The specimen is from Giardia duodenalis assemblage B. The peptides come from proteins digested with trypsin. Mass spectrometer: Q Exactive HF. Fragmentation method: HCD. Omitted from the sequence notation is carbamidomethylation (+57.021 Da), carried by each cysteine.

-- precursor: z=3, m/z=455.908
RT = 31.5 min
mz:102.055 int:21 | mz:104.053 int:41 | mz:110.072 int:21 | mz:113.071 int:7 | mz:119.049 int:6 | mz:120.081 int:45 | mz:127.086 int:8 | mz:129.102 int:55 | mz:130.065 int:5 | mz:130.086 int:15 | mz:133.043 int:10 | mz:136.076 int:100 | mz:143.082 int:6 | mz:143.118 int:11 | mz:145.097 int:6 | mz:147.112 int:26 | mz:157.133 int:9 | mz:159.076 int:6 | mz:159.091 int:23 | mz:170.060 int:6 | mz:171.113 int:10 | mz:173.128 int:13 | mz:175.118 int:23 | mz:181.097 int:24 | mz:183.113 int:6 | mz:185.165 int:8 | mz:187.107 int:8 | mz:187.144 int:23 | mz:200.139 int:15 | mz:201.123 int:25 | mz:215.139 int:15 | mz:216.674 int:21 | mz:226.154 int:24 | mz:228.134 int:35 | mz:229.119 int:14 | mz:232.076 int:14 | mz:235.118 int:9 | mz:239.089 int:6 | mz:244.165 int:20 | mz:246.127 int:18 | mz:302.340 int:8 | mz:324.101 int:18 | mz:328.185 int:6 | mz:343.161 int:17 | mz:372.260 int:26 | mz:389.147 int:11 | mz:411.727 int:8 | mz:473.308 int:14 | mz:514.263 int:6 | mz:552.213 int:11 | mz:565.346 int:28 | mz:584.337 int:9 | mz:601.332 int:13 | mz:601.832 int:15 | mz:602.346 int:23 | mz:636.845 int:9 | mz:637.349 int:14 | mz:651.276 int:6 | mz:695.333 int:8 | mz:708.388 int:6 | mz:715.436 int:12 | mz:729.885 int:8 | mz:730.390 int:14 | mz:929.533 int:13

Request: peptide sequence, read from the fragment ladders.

Given a precursor m/z of 455.908 and a charge of 3+, the neutral mass equals 1364.702 Da.

y ions: C-terminus first, starting mass water plus a proton (19.018):
y1 147.112: +128.094 = K
y3 372.260: +225.148 = perhaps K + P (order unknown)
y4 473.308: +101.048 = T
y5 602.346: +129.038 = E
y6 715.436: +113.090 = L/I
y8 929.533: +214.097 = perhaps D + V (order unknown)
Subtract the last y ion from the whole peptide (MH+): 436.18 = a gap, not read here

b ladder (N-terminus first), start = proton (1.007):
b2 324.101: +323.094 = perhaps C(+57.02) + Y (order unknown)
b4 552.213: +228.112 = perhaps D + L/I, or E + V, or M + P (order unknown)
b5 651.276: +99.063 = V

Given the precursor mass, the b ion at 324.101 and the y ion at 929.533 break bonds that are 113.08 apart: L/I
Given the precursor mass, the b ion at 552.213 and the y ion at 929.533 break bonds that are 115.03 apart: D

From these steps alone: <gap 323.094>LDVLET<gap 225.148>K. I and L are not distinguished.

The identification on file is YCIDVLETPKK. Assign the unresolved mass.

323.094 = YC(cam) (calculated 323.094)
225.148 = PK (calculated 225.148)
The whole peptide comes to 1364.701 Da, against 1364.702 measured.

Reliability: confident
Peak annotations: {"imm E": 102.055, "y1-H2O": 129.102, "y1-NH3": 130.086, "imm C(cam)": 133.043, "imm Y": 136.076, "y1": 147.112, "b2": 324.101, "internal IDV": 328.185, "y3": 372.260, "internal CID": 389.147, "y4": 473.308, "b4": 552.213, "y5-H2O": 584.337, "y10 2+": 601.832, "y5": 602.346, "b5": 651.276, "y6": 715.436, "y8": 929.533}